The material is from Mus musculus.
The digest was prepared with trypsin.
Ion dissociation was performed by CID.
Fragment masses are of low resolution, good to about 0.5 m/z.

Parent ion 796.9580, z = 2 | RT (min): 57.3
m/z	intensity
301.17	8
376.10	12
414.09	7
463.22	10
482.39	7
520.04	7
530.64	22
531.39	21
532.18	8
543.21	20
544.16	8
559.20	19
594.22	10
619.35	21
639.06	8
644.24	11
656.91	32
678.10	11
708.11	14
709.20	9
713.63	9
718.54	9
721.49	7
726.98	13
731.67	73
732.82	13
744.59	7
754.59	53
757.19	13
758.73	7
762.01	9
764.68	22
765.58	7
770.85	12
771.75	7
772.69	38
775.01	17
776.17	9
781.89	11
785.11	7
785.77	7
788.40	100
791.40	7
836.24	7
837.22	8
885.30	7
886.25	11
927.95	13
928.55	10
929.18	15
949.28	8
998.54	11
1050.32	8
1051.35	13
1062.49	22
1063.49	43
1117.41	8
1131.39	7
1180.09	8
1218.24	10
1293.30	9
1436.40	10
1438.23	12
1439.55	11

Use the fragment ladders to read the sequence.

Converting the precursor at m/z 796.9580 (2+) to neutral mass gives 1591.901 Da.

The y series is read from the C-terminus and starts from water plus a proton (19.018):
y1 376.10: +357.08 = K(+229.16)
y2 463.22: +87.12 = S
y3 594.22: +131.00 = M
y4 708.11: +113.89 = N
y5 836.24: +128.13 = Q
y6 949.28: +113.04 = L/I
y7 1050.32: +101.04 = T
Subtracting the last y ion from MH+: 542.59 = a gap, not read here

b ions in order from the N-terminus, measured from a proton (1.007):
b1 301.17: +300.16 = A with the terminal +229.16
b2 414.09: +112.92 = L/I
b3 543.21: +129.12 = E
b4 644.24: +101.03 = T
b5 757.19: +112.95 = L/I
b6 885.30: +128.11 = Q

With a calculated mass of 1591.901 Da, (+229.16)-ALETIQNMSK(+229.16) is the matched peptide. Caveat: nothing in these steps tells L from I.

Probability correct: 99%
Assignments:
b1 301.17
y1 376.10
b2 414.09
y2 463.22
b3 543.21
b3 isotope 544.16
y3 594.22
b4 644.24
y4 708.11
b5 757.19
y5 836.24
b6 885.30
y6 949.28
y7 1050.32